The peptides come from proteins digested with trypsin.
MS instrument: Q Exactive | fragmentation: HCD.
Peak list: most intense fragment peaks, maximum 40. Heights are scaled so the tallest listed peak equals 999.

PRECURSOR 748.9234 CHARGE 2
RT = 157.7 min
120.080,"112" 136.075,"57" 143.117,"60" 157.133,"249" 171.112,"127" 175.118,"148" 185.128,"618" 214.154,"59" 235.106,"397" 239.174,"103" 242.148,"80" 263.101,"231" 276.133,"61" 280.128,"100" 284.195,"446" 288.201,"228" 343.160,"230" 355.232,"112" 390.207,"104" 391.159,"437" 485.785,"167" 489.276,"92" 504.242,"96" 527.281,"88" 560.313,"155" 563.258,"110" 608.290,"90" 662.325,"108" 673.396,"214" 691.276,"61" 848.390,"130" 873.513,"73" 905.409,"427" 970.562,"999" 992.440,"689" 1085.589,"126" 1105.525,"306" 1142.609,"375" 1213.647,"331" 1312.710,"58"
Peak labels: {"143.117": "a(2)", "157.133": "int IA-CO", "171.112": "b(2)", "175.118": "y(1)", "185.128": "int IA", "242.148": "int IAG", "284.195": "b(3)", "355.232": "b(4)", "390.207": "y(3)", "485.785": "y(9)²⁺", "489.276": "y(4)", "527.281": "b(6)", "560.313": "y(5)", "673.396": "y(6)", "873.513": "y(8)", "970.562": "y(9)", "1085.589": "y(10)", "1142.609": "y(11)", "1213.647": "y(12)"}
Assignment: AVIAGDPSILAVNTR
Posterior probability: 99%
Calculated monoisotopic mass: 1495.8358 Da
Precursor error: -2.4 ppm
Explained intensity: 53%
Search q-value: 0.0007
Neutral mass: 1495.832 Da